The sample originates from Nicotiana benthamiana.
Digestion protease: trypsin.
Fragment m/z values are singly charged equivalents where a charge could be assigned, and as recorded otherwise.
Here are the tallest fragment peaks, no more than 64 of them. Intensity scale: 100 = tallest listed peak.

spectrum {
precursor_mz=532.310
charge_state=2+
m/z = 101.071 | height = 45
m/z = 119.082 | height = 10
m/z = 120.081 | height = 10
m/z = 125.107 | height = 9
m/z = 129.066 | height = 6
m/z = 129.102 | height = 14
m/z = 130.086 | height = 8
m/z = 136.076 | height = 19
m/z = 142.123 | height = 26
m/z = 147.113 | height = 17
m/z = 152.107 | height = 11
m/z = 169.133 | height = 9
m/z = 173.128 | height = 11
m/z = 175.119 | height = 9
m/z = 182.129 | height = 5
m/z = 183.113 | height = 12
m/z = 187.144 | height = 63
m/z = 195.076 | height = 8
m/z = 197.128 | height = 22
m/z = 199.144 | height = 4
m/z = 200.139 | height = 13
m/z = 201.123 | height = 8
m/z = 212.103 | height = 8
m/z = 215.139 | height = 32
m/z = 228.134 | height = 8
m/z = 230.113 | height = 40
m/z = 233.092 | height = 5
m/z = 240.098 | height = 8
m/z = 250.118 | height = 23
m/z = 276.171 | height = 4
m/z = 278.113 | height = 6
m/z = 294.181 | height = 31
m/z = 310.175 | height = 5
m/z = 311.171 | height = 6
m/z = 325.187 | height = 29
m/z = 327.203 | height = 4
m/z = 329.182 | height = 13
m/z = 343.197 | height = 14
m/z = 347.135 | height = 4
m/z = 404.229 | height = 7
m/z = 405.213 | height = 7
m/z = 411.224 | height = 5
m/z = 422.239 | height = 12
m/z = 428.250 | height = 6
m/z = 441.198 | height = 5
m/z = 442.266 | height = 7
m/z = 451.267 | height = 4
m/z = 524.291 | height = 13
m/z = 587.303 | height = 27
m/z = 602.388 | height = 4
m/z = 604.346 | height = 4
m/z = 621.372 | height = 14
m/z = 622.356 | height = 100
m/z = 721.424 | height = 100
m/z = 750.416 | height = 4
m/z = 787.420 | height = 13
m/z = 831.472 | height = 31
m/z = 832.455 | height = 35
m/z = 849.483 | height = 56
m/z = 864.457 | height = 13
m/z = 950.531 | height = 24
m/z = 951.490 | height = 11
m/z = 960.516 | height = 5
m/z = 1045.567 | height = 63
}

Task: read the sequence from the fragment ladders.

The neutral mass calculated from the precursor m/z 532.310 and charge 2+ is 1062.605 Da.

For the y series, read from the C-terminus and start from water plus a proton (19.018):
y1 147.113: +128.095 = K
y2 294.181: +147.068 = F
y3 422.239: +128.058 = Q
y5 622.356: +200.117 = a gap that may be L/I + S, or T + V (this step gives no order)
y6 721.424: +99.068 = V
y7 849.483: +128.059 = Q
y8 950.531: +101.048 = T
End of the y ladder to MH+: 113.08 = L/I

The b series is read from the N-terminus and starts from a proton (1.007):
b2 215.139: +214.132 = a gap that may be L/I + T (this step gives no order)
b3 343.197: +128.058 = Q
b4 442.266: +99.069 = V

That gives LTQV{200.117}QFK; these steps do not settle the rest. Mass does not tell L from I, so L stands for either.

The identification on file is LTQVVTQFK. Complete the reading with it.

Gap 200.117 -> VT (200.116)
Whole peptide: calculated 1062.607 Da, measured 1062.605.

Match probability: 99%
Peak identities: 101.07 = Imm-Q, 120.08 = Imm-F, 129.10 = y1-H2O, 130.09 = y1-NH3, 147.11 = y1, 173.13 = internal VT-CO, 183.11 = internal VT-H2O, 187.14 = a2, 197.13 = b2-H2O, 199.14 = internal VV, 200.14 = internal QV-CO, 201.12 = internal VT, 212.10 = internal TQ-H2O, 215.14 = b2, 228.13 = internal QV, 230.11 = internal TQ, 276.17 = y2-H2O, 294.18 = y2, 311.17 = internal TQV-H2O, 325.19 = b3-H2O, 327.20 = internal QVV, 329.18 = internal TQV, 343.20 = b3, 404.23 = y3-H2O, 405.21 = y3-NH3, 422.24 = y3, 428.25 = internal TQVV, 442.27 = b4, 604.35 = y5-H2O, 622.36 = y5, 721.42 = y6, 831.47 = y7-H2O, 832.46 = y7-NH3, 849.48 = y7, 950.53 = y8